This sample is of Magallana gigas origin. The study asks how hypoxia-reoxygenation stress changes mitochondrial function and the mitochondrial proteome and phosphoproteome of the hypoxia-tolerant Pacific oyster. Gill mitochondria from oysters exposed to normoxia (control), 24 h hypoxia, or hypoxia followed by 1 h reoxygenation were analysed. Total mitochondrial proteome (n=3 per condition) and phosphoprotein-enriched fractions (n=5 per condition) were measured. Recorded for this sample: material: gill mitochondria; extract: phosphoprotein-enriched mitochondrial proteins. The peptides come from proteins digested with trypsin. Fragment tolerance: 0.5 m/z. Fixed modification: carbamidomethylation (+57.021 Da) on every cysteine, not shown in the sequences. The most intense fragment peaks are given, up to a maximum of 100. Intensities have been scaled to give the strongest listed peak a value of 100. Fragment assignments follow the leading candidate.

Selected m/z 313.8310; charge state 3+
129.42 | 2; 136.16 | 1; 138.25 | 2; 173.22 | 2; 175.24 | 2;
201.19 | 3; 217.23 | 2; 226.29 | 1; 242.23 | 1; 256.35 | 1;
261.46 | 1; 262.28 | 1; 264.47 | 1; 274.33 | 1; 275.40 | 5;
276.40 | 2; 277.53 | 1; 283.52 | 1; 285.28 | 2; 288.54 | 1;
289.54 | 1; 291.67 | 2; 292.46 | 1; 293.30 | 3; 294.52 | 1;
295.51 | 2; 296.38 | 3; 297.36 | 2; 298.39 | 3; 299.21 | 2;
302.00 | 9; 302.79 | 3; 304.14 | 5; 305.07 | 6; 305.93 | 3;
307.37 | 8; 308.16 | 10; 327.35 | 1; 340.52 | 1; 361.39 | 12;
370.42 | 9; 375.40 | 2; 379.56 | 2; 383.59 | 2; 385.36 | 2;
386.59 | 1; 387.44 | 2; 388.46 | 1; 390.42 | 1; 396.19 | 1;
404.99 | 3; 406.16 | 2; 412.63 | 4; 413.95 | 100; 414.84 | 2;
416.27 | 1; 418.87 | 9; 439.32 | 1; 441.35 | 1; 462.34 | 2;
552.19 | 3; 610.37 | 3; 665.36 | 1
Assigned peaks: 275.40 -> y_2 +KK, 610.37 -> y_5 +GYD, 370.42 -> y_6++ +E, 413.95 -> y_7++ +S, 201.19 -> b_2 +IS, 361.39 -> y_6-H2O++, 308.16 -> prec-H2O+++
Plausible peptides:
1. ISEGYDKK (confidence 99%)
PTMs: none; Molecular formula: C41H66N10O15; Calculated monoisotopic mass: 938.4709 Da; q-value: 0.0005; Measured neutral mass: 938.471 Da; Residues the ladder does not order: G4-D6